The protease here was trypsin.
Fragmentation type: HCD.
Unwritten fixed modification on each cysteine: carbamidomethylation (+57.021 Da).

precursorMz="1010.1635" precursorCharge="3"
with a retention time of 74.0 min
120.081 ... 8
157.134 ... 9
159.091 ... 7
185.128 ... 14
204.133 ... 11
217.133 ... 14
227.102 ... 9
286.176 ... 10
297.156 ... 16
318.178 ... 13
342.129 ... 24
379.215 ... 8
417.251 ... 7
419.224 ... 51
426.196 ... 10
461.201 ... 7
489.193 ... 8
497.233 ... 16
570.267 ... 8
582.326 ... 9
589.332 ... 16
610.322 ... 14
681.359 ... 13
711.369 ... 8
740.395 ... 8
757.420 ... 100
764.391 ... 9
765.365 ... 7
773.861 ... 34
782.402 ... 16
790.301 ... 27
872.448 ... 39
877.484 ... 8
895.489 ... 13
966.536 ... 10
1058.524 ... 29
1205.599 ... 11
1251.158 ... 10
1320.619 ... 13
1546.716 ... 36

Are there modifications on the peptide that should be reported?
The answer is no.

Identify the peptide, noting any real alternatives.
1) ALTPAQEAIAGTGGPFPEDFWDPAGITNGK (confidence 99%)

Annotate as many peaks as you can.
y2 204.133 | y3 318.178 | y4 419.224 | y6 589.332 | y8 757.420 | y8(2+) 379.215 | y9 872.448 | y10 1058.524 | y11 1205.599 | y12 1320.619 | y14 1546.716 | y14(2+) 773.861 | b2 185.128 | b3 286.176 | b6 582.326 | b7 711.369 | b8 782.402 | b9 895.489 | b10 966.536 | y8-17 740.395 | b8-18 764.391 | b9-18 877.484 | a2 157.134 | internal PE 227.102 | internal PAQ 297.156 | internal PED 342.129 | internal PAQE 426.196 | internal PAQEA 497.233 | internal PAQEAI 610.322 | internal PEDFWD 790.301 | imm. F 120.081 | imm. W 159.091